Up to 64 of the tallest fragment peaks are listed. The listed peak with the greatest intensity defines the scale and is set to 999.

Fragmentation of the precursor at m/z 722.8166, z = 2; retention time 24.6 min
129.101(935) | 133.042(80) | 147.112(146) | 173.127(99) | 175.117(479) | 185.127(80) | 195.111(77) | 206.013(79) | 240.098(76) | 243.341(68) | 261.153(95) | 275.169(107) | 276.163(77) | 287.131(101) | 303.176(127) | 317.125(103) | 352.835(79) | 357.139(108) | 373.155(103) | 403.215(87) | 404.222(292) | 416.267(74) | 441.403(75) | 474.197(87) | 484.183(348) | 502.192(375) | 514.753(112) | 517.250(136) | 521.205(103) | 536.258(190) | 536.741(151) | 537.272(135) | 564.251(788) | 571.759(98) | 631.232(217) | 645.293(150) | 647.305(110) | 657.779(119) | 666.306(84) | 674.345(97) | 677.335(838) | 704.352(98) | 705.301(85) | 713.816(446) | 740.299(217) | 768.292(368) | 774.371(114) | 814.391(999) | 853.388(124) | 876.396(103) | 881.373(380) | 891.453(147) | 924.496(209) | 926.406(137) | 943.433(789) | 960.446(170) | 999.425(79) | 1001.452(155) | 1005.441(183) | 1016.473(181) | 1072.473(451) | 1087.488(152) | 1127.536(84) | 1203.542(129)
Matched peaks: 133.04: imm C(cam) | 175.12: y1+ | 303.18: y2+ | 373.16: b3+ | 404.22: y3+ | 474.20: a4+ | 484.18: b4-H2O+ | 502.19: b4+ | 521.21: b8++ | 536.74: y8++ | 564.25: y4+ | 631.23: b5+ | 677.34: y5+ | 740.30: a6+ | 768.29: b6+ | 814.39: y6+ | 881.37: b7+ | 926.41: y7-NH3+ | 943.43: y7+ | 1072.47: y8+
Likeliest peptide: C[+39.9949]TKEEHLC[+57.0215]TQR
Probability correct: 0.70
Precursor neutral mass: 1443.619 Da

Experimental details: The sample was sourced from Homo sapiens. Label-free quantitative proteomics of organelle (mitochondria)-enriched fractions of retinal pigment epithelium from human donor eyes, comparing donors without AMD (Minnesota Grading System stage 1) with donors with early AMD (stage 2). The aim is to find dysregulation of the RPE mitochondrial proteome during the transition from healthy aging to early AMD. Sample conditions: material: retinal pigment epithelium, organelle-enriched fraction; clinical group: early AMD (Minnesota Grading System stage 2). Protein digestion was performed with trypsin. Instrument = Orbitrap Fusion Lumos.